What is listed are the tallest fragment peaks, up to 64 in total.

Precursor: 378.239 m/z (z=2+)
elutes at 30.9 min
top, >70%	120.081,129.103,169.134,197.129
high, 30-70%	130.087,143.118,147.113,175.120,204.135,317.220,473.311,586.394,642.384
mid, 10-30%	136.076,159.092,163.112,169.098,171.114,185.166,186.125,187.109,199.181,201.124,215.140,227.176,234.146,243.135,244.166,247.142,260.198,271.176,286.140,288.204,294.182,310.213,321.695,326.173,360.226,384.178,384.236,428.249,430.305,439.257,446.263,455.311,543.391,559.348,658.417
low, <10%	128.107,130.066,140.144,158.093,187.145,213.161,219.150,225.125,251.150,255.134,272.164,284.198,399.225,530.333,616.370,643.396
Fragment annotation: 147.11 [y1]; 446.26 [y4]; 559.35 [y5]; 197.13 [b2]; 310.21 [b3]; 129.10 [y1-H2O]; 130.09 [y1-NH3]; 428.25 [y4-H2O]; 169.13 [a2]; 284.20 [internal LVA]
Candidate: VPLVAEK [30%]; else VPADLLK [25%]
The fragments do not clearly separate these candidates.
Precursor neutral mass: 754.463 Da

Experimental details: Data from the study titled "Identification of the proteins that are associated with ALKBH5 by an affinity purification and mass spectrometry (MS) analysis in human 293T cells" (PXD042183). Sampled organism(s): Homo sapiens. Digestion: trypsin. Precursors were fragmented using HCD; instrument: Q Exactive.